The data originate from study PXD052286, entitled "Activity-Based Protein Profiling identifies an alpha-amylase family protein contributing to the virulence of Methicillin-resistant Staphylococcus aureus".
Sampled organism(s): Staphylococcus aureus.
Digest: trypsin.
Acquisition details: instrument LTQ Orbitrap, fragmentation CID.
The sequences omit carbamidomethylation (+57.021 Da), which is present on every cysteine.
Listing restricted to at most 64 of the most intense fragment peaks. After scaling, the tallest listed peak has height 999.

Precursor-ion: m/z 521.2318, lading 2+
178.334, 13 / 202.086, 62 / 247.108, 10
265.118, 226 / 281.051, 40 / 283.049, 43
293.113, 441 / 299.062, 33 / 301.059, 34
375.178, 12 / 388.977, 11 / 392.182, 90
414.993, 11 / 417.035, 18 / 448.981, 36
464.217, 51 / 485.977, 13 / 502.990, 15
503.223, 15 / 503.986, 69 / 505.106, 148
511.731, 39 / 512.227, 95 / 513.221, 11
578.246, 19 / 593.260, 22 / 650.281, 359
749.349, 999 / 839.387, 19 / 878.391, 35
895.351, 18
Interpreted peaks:
464.22,y4
593.26,y5
650.28,y6
749.35,y7
375.18,y7++
878.39,y8
293.11,b2
392.18,b3
578.25,b5
895.35,b8
265.12,a2
512.23,precursor-H2O++
Match: YEVGEGMEK
Confidence: secure, 99%
Theoretical neutral mass: 1040.4485 Da; Error: +0.6 ppm; Protein match: Elongation factor Ts (tsf, P64054); Protein positions: 271-279; Precursor neutral mass: 1040.449 Da; Residues the ladder does not order: G6-E8